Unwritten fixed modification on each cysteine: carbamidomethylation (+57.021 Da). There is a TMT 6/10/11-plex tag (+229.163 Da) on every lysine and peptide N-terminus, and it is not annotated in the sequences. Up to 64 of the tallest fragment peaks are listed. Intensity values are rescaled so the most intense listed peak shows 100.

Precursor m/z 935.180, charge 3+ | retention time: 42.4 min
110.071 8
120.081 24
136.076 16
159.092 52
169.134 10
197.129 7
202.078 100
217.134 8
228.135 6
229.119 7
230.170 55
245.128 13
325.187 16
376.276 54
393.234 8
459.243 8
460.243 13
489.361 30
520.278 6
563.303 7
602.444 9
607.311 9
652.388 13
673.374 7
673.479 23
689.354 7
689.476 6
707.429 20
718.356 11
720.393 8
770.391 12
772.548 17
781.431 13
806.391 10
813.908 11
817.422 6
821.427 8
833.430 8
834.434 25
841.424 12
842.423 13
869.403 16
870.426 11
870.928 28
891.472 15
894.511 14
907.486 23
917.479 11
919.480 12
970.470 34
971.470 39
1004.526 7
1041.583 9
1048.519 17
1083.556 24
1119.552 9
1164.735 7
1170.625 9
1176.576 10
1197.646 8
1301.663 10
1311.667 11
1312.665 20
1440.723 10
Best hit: MGSATELEAGSQGQLDNLVAILK
Estimated probability: 90%
Other candidates: none in contention
PTMs: only the fixed ones
Elemental formula: C115[13C]8H209N29[15N]2O40S
Bond coverage: 10 of 22
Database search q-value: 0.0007
Protein: DUF937 domain-containing protein (EU348_08315, A0A411DLC9)
Order not shown by the fragments: M1-E6, S11-L18
Fragment matches: 376.276 -> y1, 489.361 -> y2, 602.444 -> y3, 673.479 -> y4, 772.548 -> y5, 806.391 -> b6, 919.480 -> b7, 1048.519 -> b8, 1119.552 -> b9, 1176.576 -> b10, 230.170 -> tag ion

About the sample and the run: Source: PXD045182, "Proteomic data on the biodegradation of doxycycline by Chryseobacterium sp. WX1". The material is from Chryseobacterium sp. P567. Sample details: strain: WX1; material: cells; time: 24 h; medium: doxycycline degradation medium. Proteolysis: trypsin. Spectra were recorded on Orbitrap Exploris 480 using HCD fragmentation.